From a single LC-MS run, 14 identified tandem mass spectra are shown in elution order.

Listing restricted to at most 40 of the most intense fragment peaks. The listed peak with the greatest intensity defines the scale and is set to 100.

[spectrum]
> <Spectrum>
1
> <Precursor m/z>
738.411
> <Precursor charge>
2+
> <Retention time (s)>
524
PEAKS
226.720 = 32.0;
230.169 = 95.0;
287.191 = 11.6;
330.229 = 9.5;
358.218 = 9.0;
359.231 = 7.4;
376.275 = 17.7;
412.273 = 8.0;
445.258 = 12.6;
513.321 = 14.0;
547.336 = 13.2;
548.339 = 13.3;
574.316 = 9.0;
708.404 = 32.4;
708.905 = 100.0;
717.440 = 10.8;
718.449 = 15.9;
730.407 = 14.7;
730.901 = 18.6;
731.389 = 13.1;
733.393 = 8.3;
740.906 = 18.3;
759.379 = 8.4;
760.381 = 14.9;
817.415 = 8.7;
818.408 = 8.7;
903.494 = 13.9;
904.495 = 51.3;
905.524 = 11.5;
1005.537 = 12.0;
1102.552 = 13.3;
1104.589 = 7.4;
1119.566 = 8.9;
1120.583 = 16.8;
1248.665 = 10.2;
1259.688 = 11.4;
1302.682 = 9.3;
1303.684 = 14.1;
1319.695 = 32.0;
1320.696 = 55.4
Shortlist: {"[+229.1629]-GASQGEGLGNK[+229.1629]": "90%"}
Peak assignments:
- tag ion, 230.17
- b1, 287.19
- a2, 330.23
- b2, 358.22
- y5^2, 359.23
- y1, 376.28
- b3, 445.26
- y3, 547.34
- y5, 717.44
- a6, 731.39
- b6, 759.38
- y7, 903.49

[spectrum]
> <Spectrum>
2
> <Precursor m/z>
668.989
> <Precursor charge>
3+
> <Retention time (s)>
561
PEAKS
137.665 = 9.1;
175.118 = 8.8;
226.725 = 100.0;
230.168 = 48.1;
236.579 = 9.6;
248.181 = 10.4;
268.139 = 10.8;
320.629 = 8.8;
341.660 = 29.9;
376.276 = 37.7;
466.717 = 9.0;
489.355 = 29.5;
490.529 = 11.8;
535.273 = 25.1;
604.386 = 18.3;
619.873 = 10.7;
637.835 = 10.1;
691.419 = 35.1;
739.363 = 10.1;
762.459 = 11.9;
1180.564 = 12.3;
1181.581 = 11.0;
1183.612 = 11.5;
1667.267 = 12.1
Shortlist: {"[+229.1629]-M[+15.9949]SAM[+15.9949]SSASDNASDLK[+229.1629]": "90%"}
Peak assignments:
- tag ion, 230.17
- y1, 376.28
- y2, 489.36
- b3, 535.27
- y3, 604.39
- y4, 691.42
- y5, 762.46

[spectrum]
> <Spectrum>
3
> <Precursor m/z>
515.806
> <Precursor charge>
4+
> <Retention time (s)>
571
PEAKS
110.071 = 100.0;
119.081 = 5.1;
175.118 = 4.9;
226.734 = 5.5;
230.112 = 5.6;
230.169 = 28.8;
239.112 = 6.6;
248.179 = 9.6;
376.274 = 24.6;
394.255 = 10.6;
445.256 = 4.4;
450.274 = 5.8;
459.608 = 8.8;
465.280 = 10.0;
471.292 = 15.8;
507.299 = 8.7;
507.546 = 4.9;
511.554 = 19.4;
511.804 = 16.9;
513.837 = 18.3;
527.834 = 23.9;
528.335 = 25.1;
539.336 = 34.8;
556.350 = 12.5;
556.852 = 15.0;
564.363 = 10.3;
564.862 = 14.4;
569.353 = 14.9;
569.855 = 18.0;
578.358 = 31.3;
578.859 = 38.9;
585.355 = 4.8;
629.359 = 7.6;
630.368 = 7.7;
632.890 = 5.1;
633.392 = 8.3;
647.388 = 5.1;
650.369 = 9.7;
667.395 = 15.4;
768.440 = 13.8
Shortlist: {"[+229.1629]-AEK[+229.1629]PGLTHTQYK[+229.1629]": "99%"}
Peak assignments:
- Imm-H, 110.07
- TQ internal, 230.11
- tag ion, 230.17
- TH internal, 239.11
- y1, 376.27
- b3^2, 394.26
- b9^3, 465.28
- b5^2, 471.29
- p-NH3^4, 511.55
- p-NH3^4 M+1, 511.80
- b6^2, 527.83
- b6^2 M+1, 528.34
- y2, 539.34
- b7-H2O^2, 569.35
- b7-H2O^2 M+1, 569.86
- b7^2, 578.36
- b7^2 M+1, 578.86
- y3-NH3, 650.37
- y3, 667.40
- y4, 768.44

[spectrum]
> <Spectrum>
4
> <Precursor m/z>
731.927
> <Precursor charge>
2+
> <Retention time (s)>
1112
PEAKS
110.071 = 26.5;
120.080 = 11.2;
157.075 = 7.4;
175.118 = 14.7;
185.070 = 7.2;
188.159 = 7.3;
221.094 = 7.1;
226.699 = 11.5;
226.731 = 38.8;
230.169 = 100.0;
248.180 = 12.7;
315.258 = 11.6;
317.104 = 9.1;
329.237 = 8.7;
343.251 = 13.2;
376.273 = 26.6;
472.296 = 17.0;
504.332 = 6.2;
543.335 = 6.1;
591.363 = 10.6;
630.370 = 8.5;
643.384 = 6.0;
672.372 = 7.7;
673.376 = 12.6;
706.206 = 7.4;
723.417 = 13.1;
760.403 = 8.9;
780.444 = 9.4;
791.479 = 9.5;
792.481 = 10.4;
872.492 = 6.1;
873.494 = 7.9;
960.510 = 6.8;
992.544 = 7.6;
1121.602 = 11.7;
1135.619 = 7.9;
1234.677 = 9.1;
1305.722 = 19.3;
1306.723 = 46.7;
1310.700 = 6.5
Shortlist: {"[+229.1629]-LEAESLSQK[+229.1629]": "99%"}
Peak assignments:
- tag ion, 230.17
- a1, 315.26
- b1, 343.25
- y1, 376.27
- b2, 472.30
- y2, 504.33
- b3, 543.34
- y3, 591.36
- b4, 672.37
- p-NH3^2, 723.42
- y5, 791.48
- b6, 872.49

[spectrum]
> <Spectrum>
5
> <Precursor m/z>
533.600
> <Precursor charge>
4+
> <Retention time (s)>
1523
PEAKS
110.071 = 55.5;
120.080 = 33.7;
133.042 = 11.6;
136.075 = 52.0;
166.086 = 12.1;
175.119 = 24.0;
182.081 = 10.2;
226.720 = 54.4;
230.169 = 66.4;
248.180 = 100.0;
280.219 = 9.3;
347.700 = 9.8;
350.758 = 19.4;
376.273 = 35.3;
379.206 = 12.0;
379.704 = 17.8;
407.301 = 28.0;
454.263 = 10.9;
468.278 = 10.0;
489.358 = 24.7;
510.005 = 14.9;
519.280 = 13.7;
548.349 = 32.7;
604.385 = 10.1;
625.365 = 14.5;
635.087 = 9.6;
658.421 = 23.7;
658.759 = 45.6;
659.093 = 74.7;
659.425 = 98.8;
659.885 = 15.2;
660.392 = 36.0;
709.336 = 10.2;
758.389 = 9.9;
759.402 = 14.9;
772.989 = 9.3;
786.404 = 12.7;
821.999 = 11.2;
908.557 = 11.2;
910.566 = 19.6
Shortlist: {"[+229.1629]-K[+229.1629]LLIEK[+229.1629]DDLK[+229.1629]": "99%"}
Peak assignments:
- tag ion, 230.17
- b2^2, 350.76
- y1, 376.27
- b3^2, 407.30
- y2, 489.36
- b7^3, 510.01
- b8^3, 548.35
- y3, 604.39
- y9^2, 772.99

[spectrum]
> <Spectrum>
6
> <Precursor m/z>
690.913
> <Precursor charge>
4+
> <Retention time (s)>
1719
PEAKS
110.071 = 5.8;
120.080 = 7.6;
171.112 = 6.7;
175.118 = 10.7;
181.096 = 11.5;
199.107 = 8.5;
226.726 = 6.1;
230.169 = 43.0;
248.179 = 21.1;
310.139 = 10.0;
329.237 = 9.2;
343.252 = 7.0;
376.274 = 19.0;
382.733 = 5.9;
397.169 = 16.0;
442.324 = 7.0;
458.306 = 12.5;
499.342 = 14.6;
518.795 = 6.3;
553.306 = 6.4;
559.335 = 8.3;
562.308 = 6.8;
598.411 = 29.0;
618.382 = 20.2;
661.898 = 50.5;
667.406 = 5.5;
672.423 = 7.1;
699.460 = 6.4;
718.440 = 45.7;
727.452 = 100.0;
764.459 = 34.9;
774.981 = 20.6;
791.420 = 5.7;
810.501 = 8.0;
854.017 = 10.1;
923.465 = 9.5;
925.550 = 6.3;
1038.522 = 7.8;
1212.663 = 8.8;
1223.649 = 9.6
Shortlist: {"[+229.1629]-VIGVEPTESAILSGGK[+229.1629]PGPHK[+229.1629]": "90%"}
Peak assignments:
- Imm-H, 110.07
- IG internal, 171.11
- PT-H2O internal, 181.10
- PT internal, 199.11
- tag ion, 230.17
- b1, 329.24
- y1, 376.27
- y5^2, 382.73
- b2, 442.32
- b3, 499.34
- SGGK[+229.1629] internal, 559.34
- b4, 598.41
- y8^2, 618.38
- y9^2, 661.90
- y4, 667.41
- a5, 699.46
- y10^2, 718.44
- b5, 727.45
- y5, 764.46
- y11^2, 774.98
- y12^2, 810.50
- y13^2, 854.02
- b7, 925.55
- b10, 1212.66

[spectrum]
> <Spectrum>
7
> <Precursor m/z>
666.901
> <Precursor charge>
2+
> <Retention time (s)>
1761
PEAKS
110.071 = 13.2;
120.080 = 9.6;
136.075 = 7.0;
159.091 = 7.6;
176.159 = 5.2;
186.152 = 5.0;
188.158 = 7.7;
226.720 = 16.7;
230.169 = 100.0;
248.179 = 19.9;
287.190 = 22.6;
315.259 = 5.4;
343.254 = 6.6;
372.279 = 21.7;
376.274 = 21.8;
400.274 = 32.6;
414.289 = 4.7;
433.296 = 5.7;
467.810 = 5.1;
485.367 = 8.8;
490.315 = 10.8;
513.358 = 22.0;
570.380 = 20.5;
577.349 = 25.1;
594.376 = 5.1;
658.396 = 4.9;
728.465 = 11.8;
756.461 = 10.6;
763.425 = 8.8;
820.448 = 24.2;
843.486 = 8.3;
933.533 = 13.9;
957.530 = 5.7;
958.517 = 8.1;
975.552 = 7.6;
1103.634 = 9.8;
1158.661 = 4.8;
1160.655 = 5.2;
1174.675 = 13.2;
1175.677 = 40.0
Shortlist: {"[+229.1629]-GLLGWSNK[+229.1629]": "99%"}
Peak assignments:
- Imm-W, 159.09
- tag ion, 230.17
- b1, 287.19
- a2, 372.28
- y1, 376.27
- b2, 400.27
- a3, 485.37
- y2, 490.32
- b3, 513.36
- b4, 570.38
- y3, 577.35
- p-NH3^2, 658.40
- a5, 728.47
- b5, 756.46
- y4, 763.43
- y5, 820.45
- b6, 843.49
- y6, 933.53
- b7, 957.53

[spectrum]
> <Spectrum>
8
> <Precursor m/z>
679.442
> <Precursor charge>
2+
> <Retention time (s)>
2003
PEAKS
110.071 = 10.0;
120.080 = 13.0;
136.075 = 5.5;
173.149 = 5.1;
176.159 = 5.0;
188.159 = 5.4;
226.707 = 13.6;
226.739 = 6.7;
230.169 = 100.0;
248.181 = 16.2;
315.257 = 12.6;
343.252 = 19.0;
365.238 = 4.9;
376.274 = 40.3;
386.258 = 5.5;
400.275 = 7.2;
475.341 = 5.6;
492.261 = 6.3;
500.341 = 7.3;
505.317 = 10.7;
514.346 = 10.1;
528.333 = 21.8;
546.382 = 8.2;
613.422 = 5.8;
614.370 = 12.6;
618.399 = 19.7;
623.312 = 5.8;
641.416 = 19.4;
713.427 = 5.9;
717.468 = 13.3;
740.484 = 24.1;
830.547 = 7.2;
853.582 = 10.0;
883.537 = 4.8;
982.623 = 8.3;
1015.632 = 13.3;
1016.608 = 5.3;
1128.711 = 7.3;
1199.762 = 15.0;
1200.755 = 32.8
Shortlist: {"[+229.1629]-LGQLVLEK[+229.1629]": "99%"}
Peak assignments:
- tag ion, 230.17
- a1, 315.26
- b1, 343.25
- y1, 376.27
- b2, 400.28
- a3, 500.34
- y2, 505.32
- b3, 528.33
- a4, 613.42
- y3, 618.40
- b4, 641.42
- y4, 717.47
- b5, 740.48
- y5, 830.55
- y7, 1015.63

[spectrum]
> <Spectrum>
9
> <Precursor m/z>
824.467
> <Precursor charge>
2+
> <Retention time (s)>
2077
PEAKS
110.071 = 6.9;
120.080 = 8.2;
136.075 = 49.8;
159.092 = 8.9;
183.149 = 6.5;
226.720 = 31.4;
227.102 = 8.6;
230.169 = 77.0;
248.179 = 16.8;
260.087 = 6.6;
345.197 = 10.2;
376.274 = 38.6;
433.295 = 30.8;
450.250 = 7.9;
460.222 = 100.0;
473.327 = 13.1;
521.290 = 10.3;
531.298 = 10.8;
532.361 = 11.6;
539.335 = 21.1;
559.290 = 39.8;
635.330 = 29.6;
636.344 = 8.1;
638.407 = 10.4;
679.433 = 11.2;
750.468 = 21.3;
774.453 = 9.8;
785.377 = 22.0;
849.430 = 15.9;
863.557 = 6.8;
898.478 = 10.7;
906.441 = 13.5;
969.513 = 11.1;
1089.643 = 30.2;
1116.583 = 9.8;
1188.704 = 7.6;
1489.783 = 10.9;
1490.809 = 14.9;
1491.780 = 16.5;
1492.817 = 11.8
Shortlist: {"[+229.1629]-DDVPEIAFVGK[+229.1629]": "99%"}
Peak assignments:
- Imm-F, 120.08
- PE internal, 227.10
- tag ion, 230.17
- b1, 345.20
- y1, 376.27
- y2, 433.30
- b2, 460.22
- a3, 531.30
- y3, 532.36
- b3, 559.29
- y4, 679.43
- y5, 750.47
- b5, 785.38
- y6, 863.56
- b6, 898.48
- b7, 969.51
- y8, 1089.64
- b8, 1116.58
- y9, 1188.70

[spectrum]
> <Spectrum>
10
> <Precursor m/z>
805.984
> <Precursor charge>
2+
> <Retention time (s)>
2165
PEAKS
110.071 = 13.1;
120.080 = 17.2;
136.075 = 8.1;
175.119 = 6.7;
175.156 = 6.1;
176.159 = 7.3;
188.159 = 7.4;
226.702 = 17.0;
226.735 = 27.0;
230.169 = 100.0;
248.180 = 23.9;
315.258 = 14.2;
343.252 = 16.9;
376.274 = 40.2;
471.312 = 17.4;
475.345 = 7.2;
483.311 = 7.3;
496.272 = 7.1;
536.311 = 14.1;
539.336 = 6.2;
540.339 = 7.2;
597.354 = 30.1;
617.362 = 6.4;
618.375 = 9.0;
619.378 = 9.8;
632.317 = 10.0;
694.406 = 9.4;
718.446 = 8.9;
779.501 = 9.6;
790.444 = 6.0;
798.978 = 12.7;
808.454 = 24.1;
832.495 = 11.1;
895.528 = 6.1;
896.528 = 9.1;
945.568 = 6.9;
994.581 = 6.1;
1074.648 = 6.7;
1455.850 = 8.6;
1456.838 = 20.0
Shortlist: {"[+229.1629]-LQFVNLQYK[+229.1629]": "99%"}
Peak assignments:
- Imm-F, 120.08
- Imm-Y, 136.08
- tag ion, 230.17
- a1, 315.26
- b1, 343.25
- y1, 376.27
- b2, 471.31
- y2, 539.34
- b3, 618.38

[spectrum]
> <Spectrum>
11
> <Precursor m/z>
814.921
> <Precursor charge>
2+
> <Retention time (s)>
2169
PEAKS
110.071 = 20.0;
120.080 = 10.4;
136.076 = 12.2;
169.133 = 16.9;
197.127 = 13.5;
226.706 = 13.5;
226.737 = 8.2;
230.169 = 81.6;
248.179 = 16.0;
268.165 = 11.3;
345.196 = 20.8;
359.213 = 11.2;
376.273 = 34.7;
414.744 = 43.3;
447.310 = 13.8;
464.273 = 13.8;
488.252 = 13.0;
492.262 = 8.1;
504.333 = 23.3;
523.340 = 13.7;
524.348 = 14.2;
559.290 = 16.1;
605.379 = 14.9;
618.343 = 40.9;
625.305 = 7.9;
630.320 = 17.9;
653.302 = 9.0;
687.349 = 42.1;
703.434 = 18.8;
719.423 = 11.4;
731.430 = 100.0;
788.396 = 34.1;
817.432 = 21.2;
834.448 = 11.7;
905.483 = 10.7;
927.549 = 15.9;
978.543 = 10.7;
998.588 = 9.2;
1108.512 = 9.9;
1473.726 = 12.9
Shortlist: {"[+229.1629]-DFC[+57.0215]PLEDFK[+229.1629]": "90%"}
Peak assignments:
- Imm-F, 120.08
- tag ion, 230.17
- b1, 345.20
- y1, 376.27
- a2, 464.27
- b2, 492.26
- y2, 523.34

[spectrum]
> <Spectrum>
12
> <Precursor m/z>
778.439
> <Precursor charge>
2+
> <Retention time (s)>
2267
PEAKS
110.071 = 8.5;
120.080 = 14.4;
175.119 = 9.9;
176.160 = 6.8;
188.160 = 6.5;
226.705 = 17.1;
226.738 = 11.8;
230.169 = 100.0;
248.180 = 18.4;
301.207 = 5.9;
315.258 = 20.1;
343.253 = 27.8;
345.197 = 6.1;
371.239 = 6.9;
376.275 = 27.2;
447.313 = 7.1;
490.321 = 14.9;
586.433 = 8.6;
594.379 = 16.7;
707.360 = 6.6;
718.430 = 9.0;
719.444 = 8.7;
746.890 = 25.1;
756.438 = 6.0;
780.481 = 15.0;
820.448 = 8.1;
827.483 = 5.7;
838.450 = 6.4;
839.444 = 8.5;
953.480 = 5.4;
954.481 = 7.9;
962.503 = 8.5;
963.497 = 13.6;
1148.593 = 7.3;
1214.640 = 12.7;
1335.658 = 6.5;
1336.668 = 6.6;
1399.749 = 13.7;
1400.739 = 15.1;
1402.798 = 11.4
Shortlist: {"[+229.1629]-IFIDEDFAK[+229.1629]": "99%"}
Peak assignments:
- Imm-F, 120.08
- tag ion, 230.17
- a1, 315.26
- b1, 343.25
- y1, 376.28
- y2, 447.31
- b2, 490.32
- y3, 594.38
- b4, 718.43
- y5-H2O, 820.45
- y5, 838.45
- y6, 953.48
- b6, 962.50

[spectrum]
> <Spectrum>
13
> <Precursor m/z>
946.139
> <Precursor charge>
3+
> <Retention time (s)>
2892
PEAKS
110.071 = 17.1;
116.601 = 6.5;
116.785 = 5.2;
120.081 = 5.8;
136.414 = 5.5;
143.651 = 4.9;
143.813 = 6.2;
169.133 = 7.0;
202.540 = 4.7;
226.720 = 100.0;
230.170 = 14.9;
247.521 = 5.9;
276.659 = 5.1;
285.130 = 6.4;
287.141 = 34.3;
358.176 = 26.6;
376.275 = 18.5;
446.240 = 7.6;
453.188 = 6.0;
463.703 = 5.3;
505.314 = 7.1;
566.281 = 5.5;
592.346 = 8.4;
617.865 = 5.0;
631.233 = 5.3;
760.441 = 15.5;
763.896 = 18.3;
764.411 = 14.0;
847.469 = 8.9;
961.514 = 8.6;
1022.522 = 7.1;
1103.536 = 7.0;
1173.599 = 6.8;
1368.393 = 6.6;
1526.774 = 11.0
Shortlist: {"[+42.0106]-MLAIFHEAFAHPPEELNSPASEK[+229.1629]": "90%"}
Peak assignments:
- Imm-H, 110.07
- Imm-F, 120.08
- tag ion, 230.17
- FH internal, 285.13
- b2, 287.14
- b3, 358.18
- y1, 376.28
- y2, 505.31
- PPEEL internal, 566.28
- y3, 592.35
- y5, 760.44
- y12^2, 763.90
- y6, 847.47
- y7, 961.51
- y12, 1526.77

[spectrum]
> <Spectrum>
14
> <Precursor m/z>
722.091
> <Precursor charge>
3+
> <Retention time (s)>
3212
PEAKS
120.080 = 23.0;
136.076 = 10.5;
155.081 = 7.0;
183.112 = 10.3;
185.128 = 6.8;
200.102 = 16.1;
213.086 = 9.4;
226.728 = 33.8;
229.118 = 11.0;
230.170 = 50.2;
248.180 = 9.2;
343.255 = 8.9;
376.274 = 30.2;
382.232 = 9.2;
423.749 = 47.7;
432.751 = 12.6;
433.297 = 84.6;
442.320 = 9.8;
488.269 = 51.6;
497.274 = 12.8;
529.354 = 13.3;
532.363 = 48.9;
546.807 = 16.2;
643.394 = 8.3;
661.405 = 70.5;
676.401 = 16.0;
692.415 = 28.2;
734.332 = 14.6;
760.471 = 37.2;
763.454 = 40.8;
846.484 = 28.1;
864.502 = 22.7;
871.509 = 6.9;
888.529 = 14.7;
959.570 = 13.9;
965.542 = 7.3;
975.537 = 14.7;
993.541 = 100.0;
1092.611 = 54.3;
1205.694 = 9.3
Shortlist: {"[+229.1629]-LVSYATEVIAQVEVGK[+229.1629]": "99%"}
Peak assignments:
- Imm-Y, 136.08
- IA internal, 185.13
- AQ internal, 200.10
- EV internal, 229.12
- tag ion, 230.17
- b1, 343.26
- y1, 376.27
- y2, 433.30
- b2, 442.32
- b3, 529.35
- y3, 532.36
- y4-H2O, 643.39
- y4, 661.41
- b4, 692.42
- y5, 760.47
- b5, 763.45
- b6-H2O, 846.48
- b6, 864.50
- y6-NH3, 871.51
- y6, 888.53
- y7, 959.57
- a7, 965.54
- b7-H2O, 975.54
- b7, 993.54
- b8, 1092.61
- b9, 1205.69

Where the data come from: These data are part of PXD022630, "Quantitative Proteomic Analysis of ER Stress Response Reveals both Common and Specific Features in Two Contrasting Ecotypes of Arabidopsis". In terms of species, the sample is from Arabidopsis thaliana. Sample details: material: whole seedlings. Protein digestion was performed with trypsin. The measurements used Q Exactive as the mass spectrometer and HCD for fragmentation.